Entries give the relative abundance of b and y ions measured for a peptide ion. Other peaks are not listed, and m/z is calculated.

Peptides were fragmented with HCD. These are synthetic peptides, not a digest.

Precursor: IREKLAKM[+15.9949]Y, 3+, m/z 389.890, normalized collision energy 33
182.081 749 y1
264.169 120 b4(2+)
270.192 250 b2
320.711 310 b5(2+)
329.117 430 y2
399.235 280 b3
420.277 549 b7(2+)
527.330 999 b4
528.249 220 y4
640.414 160 b5
711.451 430 b6
839.546 160 b7

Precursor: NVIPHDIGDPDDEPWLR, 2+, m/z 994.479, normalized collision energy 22
175.119 30 y1
214.119 130 b2
327.203 100 b3
571.335 40 y4
676.341 30 b6
700.378 80 y5
789.425 30 b7
815.405 20 y6
831.381 999 y14(2+)
887.923 110 y15(2+)
937.458 20 y16(2+)
961.474 140 b9
1027.484 210 y8
1142.511 20 y9
1173.553 30 b11
1199.533 40 y10
1288.580 80 b12
1312.617 40 y11
1417.623 20 b13
1427.644 20 y12
1661.755 170 y14

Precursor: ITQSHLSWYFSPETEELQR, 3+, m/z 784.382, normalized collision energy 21
175.119 40 y1
215.139 20 b2
303.178 40 y2
388.201 20 y6(2+)
416.262 30 y3
477.246 20 b8(2+)
501.249 999 y8(2+)
544.765 470 y9(2+)
558.777 120 b9(2+)
567.289 20 b5
618.299 140 y10(2+)
632.311 160 b10(2+)
674.347 80 y5
675.828 230 b11(2+)
680.373 30 b6
699.830 30 y11(2+)
767.405 80 b7
775.394 320 y6
792.870 20 y12(2+)
839.399 30 b14(2+)
904.437 70 y7
953.484 100 b8
1001.490 789 y8
1069.003 10 y17(2+)
1088.522 300 y9
1116.547 200 b9
1235.590 100 y10
1263.616 150 b10
1350.648 230 b11

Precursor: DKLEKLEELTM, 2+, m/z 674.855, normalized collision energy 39
150.058 849 y1
244.129 410 b2
251.106 999 y2
357.213 350 b3
428.742 30 b7(2+)
486.256 270 b4
493.264 50 b8(2+)
549.806 20 b9(2+)
600.330 10 b10(2+)
614.351 170 b5
727.435 130 b6
856.477 130 b7
863.454 30 y7
985.520 180 b8
992.497 20 y8
1098.604 80 b9
1105.581 20 y9

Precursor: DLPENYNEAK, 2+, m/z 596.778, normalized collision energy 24
218.150 10 y2
229.118 40 b2
482.722 999 y8(2+)
738.342 30 y6
867.384 20 y7
964.437 160 y8

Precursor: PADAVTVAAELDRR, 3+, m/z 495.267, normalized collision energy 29
166.114 130 y2(2+)
169.097 140 b2
175.119 30 y1
280.169 20 y4(2+)
284.124 100 b3
331.220 110 y2
355.161 70 b4
415.728 20 y7(2+)
454.230 20 b5
465.262 30 y8(2+)
515.786 180 y9(2+)
555.277 10 b6
559.331 10 y4
565.320 160 y10(2+)
600.838 270 y11(2+)
658.352 939 y12(2+)
693.870 999 y13(2+)

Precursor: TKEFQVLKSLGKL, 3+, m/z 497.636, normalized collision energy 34
132.102 999 y1
230.150 999 b2
260.197 500 y2
317.218 666 y3
317.663 200 b5(2+)
323.218 200 y6(2+)
359.193 516 b3
367.198 50 b6(2+)
379.760 83 y7(2+)
429.295 67 y8(2+)
430.302 233 y4
493.324 117 y9(2+)
506.261 117 b4
517.334 682 y5
531.303 33 b9(2+)
566.858 216 y10(2+)
631.379 350 y11(2+)
634.320 233 b5
645.429 699 y6
680.403 83 b12(2+)
695.427 117 y12(2+)
733.388 266 b6
758.513 466 y7
846.472 117 b7
857.582 333 y8
974.567 17 b8
985.640 117 y9
1132.709 50 y10
1231.704 17 b11

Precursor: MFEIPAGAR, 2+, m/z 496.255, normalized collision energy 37
175.119 210 y1
236.137 60 y5(2+)
279.116 390 b2
303.178 30 y3
374.215 40 y4
408.159 220 b3
471.267 999 y5
584.352 280 y6
713.394 420 y7
860.462 160 y8